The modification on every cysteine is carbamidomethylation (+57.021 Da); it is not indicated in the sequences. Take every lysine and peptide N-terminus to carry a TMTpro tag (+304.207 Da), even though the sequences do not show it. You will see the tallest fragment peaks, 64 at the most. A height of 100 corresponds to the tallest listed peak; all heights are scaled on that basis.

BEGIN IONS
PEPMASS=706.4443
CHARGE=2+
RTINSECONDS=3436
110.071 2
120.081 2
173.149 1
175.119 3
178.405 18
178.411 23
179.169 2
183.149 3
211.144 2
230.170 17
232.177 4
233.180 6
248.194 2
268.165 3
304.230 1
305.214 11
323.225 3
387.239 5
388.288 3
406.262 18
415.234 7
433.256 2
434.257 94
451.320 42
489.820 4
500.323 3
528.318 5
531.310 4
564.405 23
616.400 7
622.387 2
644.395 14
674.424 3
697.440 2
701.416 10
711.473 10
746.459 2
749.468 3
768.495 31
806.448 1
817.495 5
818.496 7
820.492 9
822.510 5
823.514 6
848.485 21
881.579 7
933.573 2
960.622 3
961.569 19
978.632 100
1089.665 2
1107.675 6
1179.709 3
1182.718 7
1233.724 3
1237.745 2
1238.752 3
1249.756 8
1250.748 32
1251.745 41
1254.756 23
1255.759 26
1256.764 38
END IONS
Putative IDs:
1. EPLGFIK, probability 99%
Theoretical neutral mass: 1410.8732 Da
Bond coverage: 6 of 6
Neutral mass: 1410.874 Da
What each peak is: 978.632 -> y6; 434.257 -> b1; 451.320 -> y1; 768.495 -> y4; 564.405 -> y2; 848.485 -> b5; 961.569 -> b6; 406.262 -> a1; 644.395 -> b3; 305.214 -> cleaved tag; 711.473 -> y3; 701.416 -> b4; 820.492 -> a5; 415.234 -> internal-PLGF; 616.400 -> a3; 881.579 -> y5; 528.318 -> internal-PLGFI; 531.310 -> b2; 489.820 -> y6(2+); 183.149 -> internal-PL-CO; 268.165 -> internal-PLG; 933.573 -> a6; 211.144 -> internal-PL; 697.440 -> p-H2O(2+); 120.081 -> Imm-F

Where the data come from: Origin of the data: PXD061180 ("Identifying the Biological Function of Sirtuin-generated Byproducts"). Derived from Homo sapiens. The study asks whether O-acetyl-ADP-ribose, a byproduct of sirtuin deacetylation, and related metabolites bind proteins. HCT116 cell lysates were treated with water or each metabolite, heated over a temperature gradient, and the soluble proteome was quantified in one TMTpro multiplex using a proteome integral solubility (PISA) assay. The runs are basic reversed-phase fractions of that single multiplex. Experimental condition: strain: HCT116; material: cell lysate; extract: soluble fraction after 48-58 °C heat gradient; multiplexed treatments: water control, O-acetyl-ADP-ribose, ADP-ribose, nicotinamide, NAD, AMP (1 mM each). The sample was digested using trypsin. Fragmentation: HCD; instrument: Orbitrap Fusion Lumos.